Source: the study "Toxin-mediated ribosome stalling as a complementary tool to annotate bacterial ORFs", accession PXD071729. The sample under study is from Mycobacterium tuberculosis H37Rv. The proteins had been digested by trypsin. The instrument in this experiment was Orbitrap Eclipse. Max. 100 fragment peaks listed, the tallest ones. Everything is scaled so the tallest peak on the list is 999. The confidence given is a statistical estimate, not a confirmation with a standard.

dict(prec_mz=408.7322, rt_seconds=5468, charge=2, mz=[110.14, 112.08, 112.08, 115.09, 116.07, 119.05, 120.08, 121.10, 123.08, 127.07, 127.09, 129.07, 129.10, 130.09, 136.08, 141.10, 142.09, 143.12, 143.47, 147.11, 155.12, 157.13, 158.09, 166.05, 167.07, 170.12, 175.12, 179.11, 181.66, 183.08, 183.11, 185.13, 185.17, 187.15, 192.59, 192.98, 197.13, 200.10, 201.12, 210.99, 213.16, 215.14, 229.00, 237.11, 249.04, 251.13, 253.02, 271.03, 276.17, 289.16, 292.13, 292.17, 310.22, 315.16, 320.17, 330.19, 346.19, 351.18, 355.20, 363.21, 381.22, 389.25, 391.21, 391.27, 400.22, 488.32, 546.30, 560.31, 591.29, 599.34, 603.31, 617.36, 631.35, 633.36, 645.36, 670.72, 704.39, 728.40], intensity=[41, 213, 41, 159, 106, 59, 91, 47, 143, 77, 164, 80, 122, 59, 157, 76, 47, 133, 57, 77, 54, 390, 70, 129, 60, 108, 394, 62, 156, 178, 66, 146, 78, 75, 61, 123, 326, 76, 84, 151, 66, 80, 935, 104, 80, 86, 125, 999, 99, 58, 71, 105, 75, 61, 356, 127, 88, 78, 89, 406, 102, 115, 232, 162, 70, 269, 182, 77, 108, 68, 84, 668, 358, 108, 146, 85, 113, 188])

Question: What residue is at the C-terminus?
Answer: The residue is arginine (R).

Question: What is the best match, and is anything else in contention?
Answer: {"AQEVLTR": "almost certain, 99%"}

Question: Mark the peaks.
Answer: y1-NH3 158.09, y1 175.12, b2-NH3 183.08, b2 200.10, y2 276.17, y3 389.25, precursor-NH3(2+) 400.22, y4 488.32, y5 617.36, y6-NH3 728.40

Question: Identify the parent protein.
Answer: Probable O-methyltransferase Rv1220c (Rv1220c, P9WJZ7), residues 129 to 135.

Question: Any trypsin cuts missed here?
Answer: No.